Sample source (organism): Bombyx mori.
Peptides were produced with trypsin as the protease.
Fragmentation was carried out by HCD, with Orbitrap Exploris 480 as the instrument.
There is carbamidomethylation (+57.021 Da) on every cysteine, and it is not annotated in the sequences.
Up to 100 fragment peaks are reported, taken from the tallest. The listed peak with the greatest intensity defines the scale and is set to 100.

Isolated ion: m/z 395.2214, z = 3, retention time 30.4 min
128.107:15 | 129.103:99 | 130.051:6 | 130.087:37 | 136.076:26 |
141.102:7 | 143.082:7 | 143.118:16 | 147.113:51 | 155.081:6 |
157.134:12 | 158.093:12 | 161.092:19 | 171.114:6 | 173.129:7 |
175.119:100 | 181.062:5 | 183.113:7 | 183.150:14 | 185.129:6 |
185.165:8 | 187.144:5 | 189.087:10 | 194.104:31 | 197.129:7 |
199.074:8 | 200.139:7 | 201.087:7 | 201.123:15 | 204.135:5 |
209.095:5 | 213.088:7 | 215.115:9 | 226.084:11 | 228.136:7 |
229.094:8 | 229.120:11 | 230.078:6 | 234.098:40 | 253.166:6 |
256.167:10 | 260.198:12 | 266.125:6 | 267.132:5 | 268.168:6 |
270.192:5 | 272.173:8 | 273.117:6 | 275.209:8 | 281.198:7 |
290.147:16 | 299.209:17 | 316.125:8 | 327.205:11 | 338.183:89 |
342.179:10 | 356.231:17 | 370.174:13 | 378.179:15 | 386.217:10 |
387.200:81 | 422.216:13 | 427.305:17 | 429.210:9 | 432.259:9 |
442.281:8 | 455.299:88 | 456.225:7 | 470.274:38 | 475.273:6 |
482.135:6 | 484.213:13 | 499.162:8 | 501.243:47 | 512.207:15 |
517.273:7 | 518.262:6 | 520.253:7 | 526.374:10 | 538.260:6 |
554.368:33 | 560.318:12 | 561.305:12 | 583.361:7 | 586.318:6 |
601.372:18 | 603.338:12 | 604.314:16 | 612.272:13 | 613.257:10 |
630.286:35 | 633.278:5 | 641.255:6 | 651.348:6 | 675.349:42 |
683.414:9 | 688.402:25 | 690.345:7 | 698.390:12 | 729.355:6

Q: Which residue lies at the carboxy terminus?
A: R (arginine).

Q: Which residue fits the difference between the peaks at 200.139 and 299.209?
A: The distance between the peaks is 99.070, which fits the residue mass of valine (V), 99.068.

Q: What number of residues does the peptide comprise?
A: 11 residues.

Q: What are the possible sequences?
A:
1. KAVGVVENPDR (99%)

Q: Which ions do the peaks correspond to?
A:
m/z 141.102: b3-H2O^2
m/z 158.093: y1-NH3
m/z 175.119: y1
m/z 183.113: b2-NH3
m/z 194.104: y3^2
m/z 200.139: b2
m/z 228.136: internal AVG
m/z 256.167: internal VGV
m/z 273.117: y2-NH3
m/z 281.198: b3-H2O
m/z 290.147: y2
m/z 299.209: b3
m/z 327.205: internal AVGV
m/z 356.231: b4
m/z 370.174: y3-NH3
m/z 387.200: y3
m/z 427.305: a5
m/z 455.299: b5
m/z 484.213: y4-NH3
m/z 501.243: y4
m/z 526.374: a6
m/z 554.368: b6
m/z 612.272: y5-H2O
m/z 613.257: y5-NH3
m/z 630.286: y5
m/z 683.414: b7
m/z 729.355: y6